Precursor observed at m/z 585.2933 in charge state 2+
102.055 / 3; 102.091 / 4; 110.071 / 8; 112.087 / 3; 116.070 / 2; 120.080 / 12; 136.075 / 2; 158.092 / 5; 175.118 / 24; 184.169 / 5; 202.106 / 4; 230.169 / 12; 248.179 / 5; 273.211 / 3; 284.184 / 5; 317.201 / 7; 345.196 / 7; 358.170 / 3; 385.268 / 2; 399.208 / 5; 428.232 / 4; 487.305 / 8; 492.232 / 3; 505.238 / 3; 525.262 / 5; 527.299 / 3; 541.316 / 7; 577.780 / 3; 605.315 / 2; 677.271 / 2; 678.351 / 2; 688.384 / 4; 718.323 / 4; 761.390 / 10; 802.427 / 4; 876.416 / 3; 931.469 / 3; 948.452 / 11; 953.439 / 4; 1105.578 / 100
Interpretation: (tmt)-DM(ox)IFNER (confidence 0.99)
Theoretical neutral mass: 1168.5749 Da
Taxon: Nematostella vectensis
Stretches of unproven order: F4-E6
Ion assignments:
102.055 / 3 <E immonium>; 102.091 / 4 <?>; 110.071 / 8 <?>; 112.087 / 3 <R-NH3 immonium>; 116.070 / 2 <?>; 120.080 / 12 <F immonium>; 136.075 / 2 <?>; 158.092 / 5 <y1-NH3>; 175.118 / 24 <y1>; 184.169 / 5 <?>; 202.106 / 4 <?>; 230.169 / 12 <intact tag>; 248.179 / 5 <?>; 273.211 / 3 <?>; 284.184 / 5 <?>; 317.201 / 7 <a1>; 345.196 / 7 <b1>; 358.170 / 3 <?>; 385.268 / 2 <?>; 399.208 / 5 <?>; 428.232 / 4 <b2-CH4SO>; 487.305 / 8 <?>; 492.232 / 3 <b2>; 505.238 / 3 <?>; 525.262 / 5 <?>; 527.299 / 3 <?>; 541.316 / 7 <b3-CH4SO>; 577.780 / 3 <?>; 605.315 / 2 <b3>; 677.271 / 2 <?>; 678.351 / 2 <y5>; 688.384 / 4 <b4-CH4SO>; 718.323 / 4 <?>; 761.390 / 10 <y6-CH4SO>; 802.427 / 4 <b5-CH4SO>; 876.416 / 3 <?>; 931.469 / 3 <b6-CH4SO>; 948.452 / 11 <?>; 953.439 / 4 <?>; 1105.578 / 100 <?>

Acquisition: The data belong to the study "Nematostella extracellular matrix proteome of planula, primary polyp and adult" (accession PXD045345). Organism: Nematostella vectensis. The sample: material: decellularized mesoglea (extracellular matrix). The digestion used trypsin. Data acquired on Q Exactive.